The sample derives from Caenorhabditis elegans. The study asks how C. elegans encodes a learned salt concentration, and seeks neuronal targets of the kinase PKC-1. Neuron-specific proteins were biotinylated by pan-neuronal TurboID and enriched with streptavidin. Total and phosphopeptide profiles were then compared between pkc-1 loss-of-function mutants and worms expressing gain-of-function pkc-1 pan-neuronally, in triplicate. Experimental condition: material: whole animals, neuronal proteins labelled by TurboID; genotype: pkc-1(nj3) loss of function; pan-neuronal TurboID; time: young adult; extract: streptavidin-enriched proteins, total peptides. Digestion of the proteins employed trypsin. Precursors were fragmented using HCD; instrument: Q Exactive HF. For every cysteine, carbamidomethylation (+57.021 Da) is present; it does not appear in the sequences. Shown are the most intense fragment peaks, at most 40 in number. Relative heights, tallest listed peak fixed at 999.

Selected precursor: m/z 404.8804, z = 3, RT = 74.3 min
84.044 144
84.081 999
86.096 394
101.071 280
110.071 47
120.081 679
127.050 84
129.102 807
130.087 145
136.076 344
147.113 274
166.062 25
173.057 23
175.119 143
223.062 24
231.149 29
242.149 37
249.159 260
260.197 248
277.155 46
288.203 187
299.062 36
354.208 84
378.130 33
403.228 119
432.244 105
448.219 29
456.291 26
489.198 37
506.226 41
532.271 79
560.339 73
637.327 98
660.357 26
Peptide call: KFDDFKGDLK
Reliability: 0.99
Formula: C56H85N13O17
Theoretical neutral mass: 1211.6186 Da
Bond coverage: 5 of 9
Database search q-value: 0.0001
Protein match: Spectrin alpha chain (spc-1, Q21408)
Protein positions: 1131-1140
Taxon: Caenorhabditis elegans
Precursor neutral mass: 1211.619 Da
Order not shown by the fragments: K1-D4, G7-D8
Interpreted peaks: 84.081 (immonium K-17); 86.096 (immonium L/I); 120.081 (immonium F); 129.102 (y1-18); 130.087 (y1-17); 147.113 (y1); 260.197 (y2); 354.208 (y6^2); 378.130 (FDD internal); 432.244 (y4); 448.219 (DFKG internal); 489.198 (b4-17); 506.226 (b4); 560.339 (y5)